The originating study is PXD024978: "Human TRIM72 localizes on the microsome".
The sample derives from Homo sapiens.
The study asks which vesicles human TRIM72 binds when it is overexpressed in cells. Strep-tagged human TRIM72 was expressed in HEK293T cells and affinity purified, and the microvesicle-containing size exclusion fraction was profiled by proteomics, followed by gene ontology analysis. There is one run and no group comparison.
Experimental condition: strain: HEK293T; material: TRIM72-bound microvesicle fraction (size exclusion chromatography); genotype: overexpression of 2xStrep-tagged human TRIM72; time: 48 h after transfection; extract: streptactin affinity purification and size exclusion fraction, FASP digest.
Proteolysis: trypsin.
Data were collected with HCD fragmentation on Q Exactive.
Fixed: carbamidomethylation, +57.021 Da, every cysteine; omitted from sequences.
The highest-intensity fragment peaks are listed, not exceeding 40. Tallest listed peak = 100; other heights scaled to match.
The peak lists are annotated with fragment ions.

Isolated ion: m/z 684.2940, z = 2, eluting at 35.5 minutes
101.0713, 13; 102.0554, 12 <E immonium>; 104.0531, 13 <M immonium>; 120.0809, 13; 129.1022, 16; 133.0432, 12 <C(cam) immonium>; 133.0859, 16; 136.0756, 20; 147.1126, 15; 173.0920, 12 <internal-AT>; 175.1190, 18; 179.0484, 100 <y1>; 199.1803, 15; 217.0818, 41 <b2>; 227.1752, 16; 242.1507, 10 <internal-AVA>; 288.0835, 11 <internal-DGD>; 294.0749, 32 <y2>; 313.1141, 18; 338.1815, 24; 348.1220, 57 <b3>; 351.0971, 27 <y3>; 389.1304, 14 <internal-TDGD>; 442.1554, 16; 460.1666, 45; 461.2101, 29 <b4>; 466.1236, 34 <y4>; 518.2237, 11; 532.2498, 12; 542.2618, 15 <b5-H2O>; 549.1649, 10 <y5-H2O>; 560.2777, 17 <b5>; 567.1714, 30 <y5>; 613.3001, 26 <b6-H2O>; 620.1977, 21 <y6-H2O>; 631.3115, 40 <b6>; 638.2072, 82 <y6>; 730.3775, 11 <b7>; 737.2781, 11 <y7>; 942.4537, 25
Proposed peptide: SEMLVAVATDGDC - 0.99
Modified residues: only the fixed ones; Elemental formula: C54H90N14O23S2; Precursor error: -0.7 ppm; Intensity explained: 70%; Bond coverage: 11 of 12; Source protein: Netrin receptor UNC5B (UNC5B, Q8IZJ1); Observed mass: 1366.573 Da; Order not shown by the fragments: S1-E2